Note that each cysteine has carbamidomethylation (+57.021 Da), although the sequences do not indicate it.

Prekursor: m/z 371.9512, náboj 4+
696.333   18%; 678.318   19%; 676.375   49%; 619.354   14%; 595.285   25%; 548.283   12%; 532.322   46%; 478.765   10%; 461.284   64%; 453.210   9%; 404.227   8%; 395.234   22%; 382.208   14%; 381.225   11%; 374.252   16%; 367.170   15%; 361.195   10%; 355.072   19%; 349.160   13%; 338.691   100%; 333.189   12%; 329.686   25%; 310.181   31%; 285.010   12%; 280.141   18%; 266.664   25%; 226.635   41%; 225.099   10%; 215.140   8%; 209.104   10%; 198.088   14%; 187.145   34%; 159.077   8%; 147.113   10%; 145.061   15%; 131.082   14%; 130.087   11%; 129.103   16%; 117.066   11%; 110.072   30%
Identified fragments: 110.072 -> H immonium, 117.066 -> int GS-CO, 129.103 -> y1-H2O, 130.087 -> y1-NH3, 131.082 -> int SA-CO, 145.061 -> int GS, 147.113 -> y1, 159.077 -> int SA, 187.145 -> int TL-CO, 209.104 -> int AH, 215.140 -> int TL, 225.099 -> int HS, 266.664 -> y5^2, 280.141 -> b3, 310.181 -> y6^2, 329.686 -> y7-H2O^2, 338.691 -> y7^2, 349.160 -> b4-H2O, 367.170 -> b4, 374.252 -> y3, 395.234 -> y8^2, 453.210 -> int HSID, 461.284 -> y4, 532.322 -> y5, 595.285 -> b6, 619.354 -> y6, 676.375 -> y7, 678.318 -> b7-H2O, 696.333 -> b7
Best match: AAHSIDTLGSASARK [99%]
Modifications: none
Mass error: +0.9 ppm
Share of listed intensity explained: 81%
Source protein: Acyl-CoA dehydrogenase family member 11 (Acad11, Q80XL6)
Measured neutral mass: 1483.776 Da

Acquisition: Sample source (organism): Mus musculus. Digestion of the proteins employed trypsin. Note that the data were acquired on Q Exactive with HCD fragmentation.